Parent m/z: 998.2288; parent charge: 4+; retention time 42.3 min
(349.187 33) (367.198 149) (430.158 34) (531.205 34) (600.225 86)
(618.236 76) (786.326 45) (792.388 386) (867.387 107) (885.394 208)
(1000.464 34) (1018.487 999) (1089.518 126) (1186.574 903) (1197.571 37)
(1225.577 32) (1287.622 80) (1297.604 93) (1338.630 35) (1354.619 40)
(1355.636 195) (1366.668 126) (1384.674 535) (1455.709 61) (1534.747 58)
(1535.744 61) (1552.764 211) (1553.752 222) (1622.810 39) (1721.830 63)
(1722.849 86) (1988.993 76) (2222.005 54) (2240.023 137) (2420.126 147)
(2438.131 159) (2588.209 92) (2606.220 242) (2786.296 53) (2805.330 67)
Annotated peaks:
1018.487,y9
1186.574,y11
1384.674,y13
792.388,y7
2606.220,b27
1552.764,y15
885.394,b10
2438.131,b25
367.198,int. APTP
2420.126,b25-H2O
2240.023,b23
1366.668,y13-H2O
1089.518,y10
867.387,b10-H2O
2588.209,b27-H2O
600.225,b7-H2O
1287.622,y12
618.236,b7
1721.830,y34-NH3++
1535.744,y15-NH3
1455.709,y14
1534.747,y15-H2O
2222.005,b23-H2O
2786.296,b29-H2O
786.326,b9
1354.619,b14
1197.571,a13
430.158,b5
531.205,b6
1000.464,y9-H2O
1225.577,b13
Matches:
#1 DAGGETSPAVPKDEPKNESTASAPTPAPTPAPEPENTGFK	90%
Mods: none | Calculated mass: 3988.8814 Da | Precursor mass error: +1.2 ppm | Backbone bonds with an ion: 16 of 39 | Observed mass: 3988.886 Da | Stretches of unproven order: D1-E5, P8-A9, P11-D13, P15-A23, P24-T25, P32-E33, P34-K40

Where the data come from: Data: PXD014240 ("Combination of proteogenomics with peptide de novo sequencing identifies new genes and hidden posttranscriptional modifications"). The biological source of the sample is Sordaria macrospora. Experimental condition: strain: R19027 (wild type); genotype: wild type; genome: PRJNA391581; material: mycelium; time: 7 days; medium: BMM liquid medium; method: trypsin digestion, pH 8. Digest: trypsin.